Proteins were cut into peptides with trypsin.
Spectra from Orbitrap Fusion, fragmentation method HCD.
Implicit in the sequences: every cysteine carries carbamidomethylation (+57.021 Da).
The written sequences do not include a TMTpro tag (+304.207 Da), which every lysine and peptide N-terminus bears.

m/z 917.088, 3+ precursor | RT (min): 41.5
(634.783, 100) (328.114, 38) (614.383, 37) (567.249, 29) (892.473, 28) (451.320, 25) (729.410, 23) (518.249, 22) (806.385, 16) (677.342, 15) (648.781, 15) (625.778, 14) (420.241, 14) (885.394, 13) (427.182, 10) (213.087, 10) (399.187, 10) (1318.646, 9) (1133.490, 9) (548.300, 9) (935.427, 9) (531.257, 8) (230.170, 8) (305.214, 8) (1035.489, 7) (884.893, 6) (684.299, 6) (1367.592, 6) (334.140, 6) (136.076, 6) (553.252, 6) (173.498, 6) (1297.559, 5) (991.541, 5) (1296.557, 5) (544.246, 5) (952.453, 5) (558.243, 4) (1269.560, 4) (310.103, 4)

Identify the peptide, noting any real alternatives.
* DQEEEM[Oxidation]DYAPDDVYDYK, 90%

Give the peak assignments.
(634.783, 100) [?] (328.114, 38) [int PDD] (614.383, 37) [y2] (567.249, 29) [?] (892.473, 28) [y4] (451.320, 25) [y1] (729.410, 23) [y3] (518.249, 22) [?] (806.385, 16) [b4] (677.342, 15) [b3] (648.781, 15) [?] (625.778, 14) [?] (420.241, 14) [b1] (885.394, 13) [?] (427.182, 10) [int PDDV] (213.087, 10) [?] (399.187, 10) [?] (1318.646, 9) [y8] (1133.490, 9) [b7-CH4SO] (548.300, 9) [b2] (935.427, 9) [b5] (531.257, 8) [?] (230.170, 8) [?] (305.214, 8) [cleaved tag] (1035.489, 7) [?] (884.893, 6) [?] (684.299, 6) [?] (1367.592, 6) [b9-CH4SO] (334.140, 6) [?] (136.076, 6) [immonium Y] (553.252, 6) [?] (173.498, 6) [?] (1297.559, 5) [b8-CH4SO isotope] (991.541, 5) [y5] (1296.557, 5) [b8-CH4SO] (544.246, 5) [?] (952.453, 5) [?] (558.243, 4) [?] (1269.560, 4) [?] (310.103, 4) [?]

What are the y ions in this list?
y1, y2, y3, y4, y5 and y8.

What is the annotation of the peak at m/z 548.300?
It is b2 at m/z 548.300: the first 2 residues (DQ), charge 1+.